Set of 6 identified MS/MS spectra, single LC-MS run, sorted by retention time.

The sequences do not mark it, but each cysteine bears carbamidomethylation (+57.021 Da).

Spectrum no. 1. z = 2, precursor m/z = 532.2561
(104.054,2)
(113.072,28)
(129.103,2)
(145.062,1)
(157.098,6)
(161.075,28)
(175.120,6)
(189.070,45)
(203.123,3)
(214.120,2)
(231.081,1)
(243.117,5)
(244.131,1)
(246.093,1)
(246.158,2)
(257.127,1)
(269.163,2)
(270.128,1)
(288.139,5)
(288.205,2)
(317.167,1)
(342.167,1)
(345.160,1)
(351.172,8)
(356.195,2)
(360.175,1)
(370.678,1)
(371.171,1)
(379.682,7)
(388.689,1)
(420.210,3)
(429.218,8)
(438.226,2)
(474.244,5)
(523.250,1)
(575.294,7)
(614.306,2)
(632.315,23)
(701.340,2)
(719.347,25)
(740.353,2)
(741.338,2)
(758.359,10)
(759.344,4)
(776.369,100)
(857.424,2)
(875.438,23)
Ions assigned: {"175.120": "y1+", "246.158": "y2+", "474.244": "y4+", "575.294": "y5+", "632.315": "y6+", "719.347": "y7+", "360.175": "y7++", "776.369": "y8+", "388.689": "y8++", "875.438": "y9+", "438.226": "y9++", "189.070": "b2+", "288.139": "b3+", "345.160": "b4+", "614.306": "y6-H2O+", "701.340": "y7-H2O+", "351.172": "y7-H2O++", "758.359": "y8-H2O+", "759.344": "y8-NH3+", "379.682": "y8-H2O++", "857.424": "y9-H2O+", "429.218": "y9-H2O++", "270.128": "b3-H2O+", "161.075": "a2+", "317.167": "a4+", "523.250": "precursor-H2O++", "129.103": "int. VG-CO", "145.062": "int. GS", "157.098": "int. VG", "244.131": "int. VGS", "104.054": "immonium M"}
Best hit: GMVGSGTNNAR (prob. 0.99)
Theoretical neutral mass: 1062.4876 Da
Bond coverage: 8 of 10
Source protein: 26S proteasome non-ATPase regulatory subunit 2 (PSMD2, Q13200)
Position in protein: 730-740

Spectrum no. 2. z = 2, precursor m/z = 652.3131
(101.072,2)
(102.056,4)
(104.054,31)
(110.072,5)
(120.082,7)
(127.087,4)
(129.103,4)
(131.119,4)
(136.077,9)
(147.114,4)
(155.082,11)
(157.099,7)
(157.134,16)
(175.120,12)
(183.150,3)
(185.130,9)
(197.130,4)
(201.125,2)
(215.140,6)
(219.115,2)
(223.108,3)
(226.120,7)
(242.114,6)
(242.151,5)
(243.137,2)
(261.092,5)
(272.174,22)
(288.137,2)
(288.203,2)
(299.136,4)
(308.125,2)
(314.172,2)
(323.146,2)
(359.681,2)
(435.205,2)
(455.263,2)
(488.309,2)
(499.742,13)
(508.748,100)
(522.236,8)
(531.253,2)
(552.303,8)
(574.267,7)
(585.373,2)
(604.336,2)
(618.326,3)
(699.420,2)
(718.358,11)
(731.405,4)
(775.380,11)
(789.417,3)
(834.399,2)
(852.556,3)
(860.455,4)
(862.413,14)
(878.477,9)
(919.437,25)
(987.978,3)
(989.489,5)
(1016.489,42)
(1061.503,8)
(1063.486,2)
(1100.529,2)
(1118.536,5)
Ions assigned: {"175.120": "y1+", "435.205": "y3+", "522.236": "y4+", "718.358": "y6+", "359.681": "y6++", "775.380": "y7+", "862.413": "y8+", "919.437": "y9+", "1016.489": "y10+", "508.748": "y10++", "574.267": "y11++", "157.099": "b2+", "288.137": "b3+", "499.742": "y10-H2O++", "129.103": "a2+", "127.087": "int. PG-CO", "155.082": "int. PG", "197.130": "int. PV", "242.114": "int. PGS", "261.092": "int. ME", "299.136": "int. PGSG", "102.056": "immonium E", "104.054": "immonium M"}
Best hit: VGMPGSGPVSMER (prob. 0.99)
Theoretical neutral mass: 1302.6060 Da
Bond coverage: 9 of 12
Source protein: Cleavage stimulation factor subunit 2 (CSTF2, P33240)
Position in protein: 282-294

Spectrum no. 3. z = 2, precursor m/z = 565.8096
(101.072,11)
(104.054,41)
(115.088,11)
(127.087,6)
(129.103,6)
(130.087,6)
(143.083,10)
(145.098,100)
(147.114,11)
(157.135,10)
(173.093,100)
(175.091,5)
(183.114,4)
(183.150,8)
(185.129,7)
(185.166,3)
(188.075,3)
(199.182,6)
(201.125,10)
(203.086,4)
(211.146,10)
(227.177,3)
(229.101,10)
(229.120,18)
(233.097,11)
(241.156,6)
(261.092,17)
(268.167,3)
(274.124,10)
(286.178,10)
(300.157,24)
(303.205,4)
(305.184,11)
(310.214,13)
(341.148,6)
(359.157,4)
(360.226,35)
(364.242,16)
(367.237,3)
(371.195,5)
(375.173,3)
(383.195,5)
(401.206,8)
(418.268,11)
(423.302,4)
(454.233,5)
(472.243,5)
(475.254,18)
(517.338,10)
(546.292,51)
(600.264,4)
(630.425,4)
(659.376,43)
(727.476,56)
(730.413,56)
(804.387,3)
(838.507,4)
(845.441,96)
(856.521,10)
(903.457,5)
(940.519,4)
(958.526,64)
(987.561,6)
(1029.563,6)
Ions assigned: {"147.114": "y1+", "303.205": "y3+", "360.226": "y4+", "475.254": "y5+", "546.292": "y6+", "659.376": "y7+", "730.413": "y8+", "845.441": "y9+", "958.526": "y10+", "1029.563": "y11+", "173.093": "b2+", "286.178": "b3+", "401.206": "b4+", "472.243": "b5+", "129.103": "y1-H2O+", "130.087": "y1-NH3+", "940.519": "y10-H2O+", "268.167": "b3-H2O+", "383.195": "b4-H2O+", "454.233": "b5-H2O+", "145.098": "a2+", "157.135": "int. AL-CO", "185.129": "int. AL", "201.125": "int. LD-CO", "229.120": "int. LD", "300.157": "int. ALD", "371.195": "int. ALDA"}
Best hit: TALDALADGGVK (prob. 0.99)
Theoretical neutral mass: 1129.5979 Da
Bond coverage: 10 of 11
Source protein: Pyrroline-5-carboxylate reductase 1, mitochondrial (PYCR1, P32322)
Position in protein: 183-194

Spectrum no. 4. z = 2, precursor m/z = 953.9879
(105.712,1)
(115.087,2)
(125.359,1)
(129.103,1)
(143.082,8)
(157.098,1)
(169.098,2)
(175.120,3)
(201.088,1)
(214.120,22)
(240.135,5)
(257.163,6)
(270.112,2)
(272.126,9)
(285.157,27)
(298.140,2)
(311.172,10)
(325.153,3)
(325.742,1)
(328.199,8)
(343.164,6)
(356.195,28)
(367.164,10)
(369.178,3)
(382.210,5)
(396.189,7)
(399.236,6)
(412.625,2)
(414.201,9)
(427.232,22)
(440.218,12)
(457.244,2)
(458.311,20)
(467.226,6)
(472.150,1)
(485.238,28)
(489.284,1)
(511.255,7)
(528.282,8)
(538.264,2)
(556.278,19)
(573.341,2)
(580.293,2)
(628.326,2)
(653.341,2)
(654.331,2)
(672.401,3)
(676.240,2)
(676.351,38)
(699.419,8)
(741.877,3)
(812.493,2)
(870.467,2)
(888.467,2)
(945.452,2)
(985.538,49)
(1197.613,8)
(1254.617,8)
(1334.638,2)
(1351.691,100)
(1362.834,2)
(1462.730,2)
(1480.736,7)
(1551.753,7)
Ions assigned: {"175.120": "y1+", "458.311": "y4+", "573.341": "y5+", "672.401": "y6+", "985.538": "y9+", "1197.613": "y11+", "1351.691": "y13+", "676.351": "y13++", "1480.736": "y14+", "143.082": "b2+", "214.120": "b3+", "285.157": "b4+", "356.195": "b5+", "427.232": "b6+", "556.278": "b7+", "1334.638": "b15+", "870.467": "y8-H2O+", "1462.730": "y14-H2O+", "538.264": "b7-H2O+", "115.087": "a2+", "257.163": "a4+", "328.199": "a5+", "399.236": "a6+", "528.282": "a7+", "201.088": "int. AE", "270.112": "int. GPD", "272.126": "int. AAE", "298.140": "int. AEP", "343.164": "int. AAAE", "367.164": "int. PGPD", "369.178": "int. AAEP"}
Best hit: AAAAAAEPGPDPSEVDGLLR (prob. 0.99)
Theoretical neutral mass: 1905.9432 Da
Bond coverage: 12 of 19
Source protein: Actin-related protein 2/3 complex subunit 5-like protein (ARPC5L, Q9BPX5)
Position in protein: 30-49

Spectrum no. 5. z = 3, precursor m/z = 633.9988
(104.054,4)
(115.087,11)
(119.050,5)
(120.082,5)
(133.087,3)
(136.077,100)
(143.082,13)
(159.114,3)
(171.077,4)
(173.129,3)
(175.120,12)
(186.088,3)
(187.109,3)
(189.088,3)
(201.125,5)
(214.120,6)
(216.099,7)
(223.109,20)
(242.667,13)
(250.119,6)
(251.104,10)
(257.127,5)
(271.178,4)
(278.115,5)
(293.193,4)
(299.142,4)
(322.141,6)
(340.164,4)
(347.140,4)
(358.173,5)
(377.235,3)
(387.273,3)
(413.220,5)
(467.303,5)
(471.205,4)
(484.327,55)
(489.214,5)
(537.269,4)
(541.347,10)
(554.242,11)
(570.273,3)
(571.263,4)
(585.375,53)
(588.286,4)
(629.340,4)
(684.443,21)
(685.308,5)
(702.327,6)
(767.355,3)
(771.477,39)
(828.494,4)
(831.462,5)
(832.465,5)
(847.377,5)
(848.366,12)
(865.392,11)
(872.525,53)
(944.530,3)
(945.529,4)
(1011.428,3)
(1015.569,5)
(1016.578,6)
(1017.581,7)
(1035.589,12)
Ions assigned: {"175.120": "y1+", "387.273": "y3+", "484.327": "y4+", "242.667": "y4++", "585.375": "y5+", "293.193": "y5++", "684.443": "y6+", "771.477": "y7+", "872.525": "y8+", "1035.589": "y9+", "143.082": "b2+", "257.127": "b3+", "358.173": "b4+", "489.214": "b5+", "588.286": "b6+", "702.327": "b7+", "865.392": "b8+", "271.178": "y2-NH3+", "467.303": "y4-NH3+", "377.235": "y7-H2O++", "1017.581": "y9-H2O+", "340.164": "b4-H2O+", "471.205": "b5-H2O+", "570.273": "b6-H2O+", "571.263": "b6-NH3+", "685.308": "b7-NH3+", "847.377": "b8-H2O+", "848.366": "b8-NH3+", "1011.428": "b9-NH3+", "115.087": "a2+", "159.114": "int. SV-CO", "171.077": "int. TS-H2O", "173.129": "int. VT-CO", "186.088": "int. AN", "187.109": "int. SV", "189.088": "int. TS", "201.125": "int. VT", "214.120": "int. VN", "216.099": "int. NT", "250.119": "int. NY-CO", "278.115": "int. NY", "347.140": "int. NTM", "104.054": "immonium M", "136.077": "immonium Y"}
Best hit: AANTMVNYYTSVTPVLR (prob. 0.99)
Theoretical neutral mass: 1898.9560 Da
Bond coverage: 14 of 16
Source protein: Polypyrimidine tract-binding protein 1 (PTBP1, P26599)
Position in protein: 106-122

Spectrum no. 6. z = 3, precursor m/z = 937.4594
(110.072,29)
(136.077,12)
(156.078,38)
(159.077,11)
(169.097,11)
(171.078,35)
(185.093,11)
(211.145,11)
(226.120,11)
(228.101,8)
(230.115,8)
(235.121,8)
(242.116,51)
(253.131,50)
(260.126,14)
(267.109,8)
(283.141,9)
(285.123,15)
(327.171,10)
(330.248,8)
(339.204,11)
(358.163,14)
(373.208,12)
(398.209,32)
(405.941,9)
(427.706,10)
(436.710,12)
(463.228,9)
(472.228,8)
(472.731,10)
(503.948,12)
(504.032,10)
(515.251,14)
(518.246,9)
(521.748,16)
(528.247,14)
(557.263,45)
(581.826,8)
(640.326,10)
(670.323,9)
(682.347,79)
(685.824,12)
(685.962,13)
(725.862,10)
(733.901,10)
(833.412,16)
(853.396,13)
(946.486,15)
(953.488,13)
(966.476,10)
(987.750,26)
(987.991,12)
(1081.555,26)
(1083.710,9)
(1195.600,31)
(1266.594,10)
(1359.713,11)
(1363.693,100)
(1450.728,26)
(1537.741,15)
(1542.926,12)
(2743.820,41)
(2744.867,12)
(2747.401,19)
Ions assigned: {"156.078": "y1+", "285.123": "y2+", "398.209": "y3+", "640.326": "y5+", "953.488": "y8+", "1081.555": "y10+", "1195.600": "y12+", "1363.693": "y14+", "682.347": "y14++", "1450.728": "y15+", "725.862": "y15++", "1537.741": "y16+", "260.126": "b3+", "515.251": "b6+", "267.109": "y2-H2O+", "171.078": "b2-H2O+", "242.116": "b3-H2O+", "159.077": "int. SA", "169.097": "int. AP", "185.093": "int. PS", "226.120": "int. PAG", "230.115": "int. SAA", "283.141": "int. PAGG", "110.072": "immonium H"}
Best hit: STAPSAAASASASAAASSPAGGGAEALELLEH (prob. 0.90)
Theoretical neutral mass: 2809.3366 Da
Bond coverage: 12 of 31
Source protein: Transcription intermediary factor 1-beta (TRIM28, Q13263)
Position in protein: 33-64

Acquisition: The sample was taken from Homo sapiens. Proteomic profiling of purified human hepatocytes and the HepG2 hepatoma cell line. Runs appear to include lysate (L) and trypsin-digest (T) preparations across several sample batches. The sample: method: Q Exactive, LC-MS/MS. Fragmentation method: HCD.